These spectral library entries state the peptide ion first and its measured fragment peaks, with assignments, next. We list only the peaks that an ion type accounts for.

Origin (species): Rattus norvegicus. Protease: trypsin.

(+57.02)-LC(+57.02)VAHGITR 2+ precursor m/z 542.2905
110.072; 10% <immonium H> / 112.087; 1% <immonium R-NH3> / 133.043; 6% <immonium C(cam)> / 143.118; 100% <a1> / 158.092; 1% <y1-NH3> / 167.092; 1% <internal HG-CO> / 175.119; 8% <y1> / 181.109; 2% <internal AH-CO> /
195.088; 4% <internal HG> / 209.103; 3% <internal AH> / 232.111; 6% <internal C(+57.02)V-CO> / 259.140; 3% <y2-NH3> / 260.106; 3% <internal C(+57.02)V> / 266.124; 3% <internal AHG> / 276.166; 3% <y2> / 292.169; 6% <y5^2> /
303.149; 6% <a2> / 308.172; 4% <internal VAH> / 327.688; 2% <y6^2> / 331.143; 12% <b2> / 365.193; 1% <internal VAHG> / 379.209; 1% <internal AHGI> / 389.251; 1% <y3> / 430.213; 3% <b3> /
446.272; 13% <y4> / 457.238; 3% <y8^2> / 468.205; 1% <internal C(+57.02)VAH> / 566.308; 2% <y5-NH3> / 583.331; 14% <y5> / 637.341; 2% <y6-NH3> / 638.308; 2% <b5> / 654.368; 25% <y6> /
753.436; 22% <y7> / 896.443; 2% <y8-NH3> / 913.467; 22% <y8>
Posterior probability: 90%

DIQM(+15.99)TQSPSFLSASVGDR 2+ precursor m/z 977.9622
101.071; 41% <immonium Q> / 120.081; 27% <immonium F> / 175.119; 72% <y1> / 201.123; 74% <a2> / 229.118; 30% <b2> / 276.102; 28% <internal QM(+15.99)> / 347.168; 29% <y3> / 357.176; 45% <b3> /
533.267; 23% <y5> / 691.337; 48% <y7> / 804.422; 25% <y8> / 1135.573; 100% <y11> / 1222.607; 70% <y12> / 1350.661; 23% <y13>
Posterior probability: 99%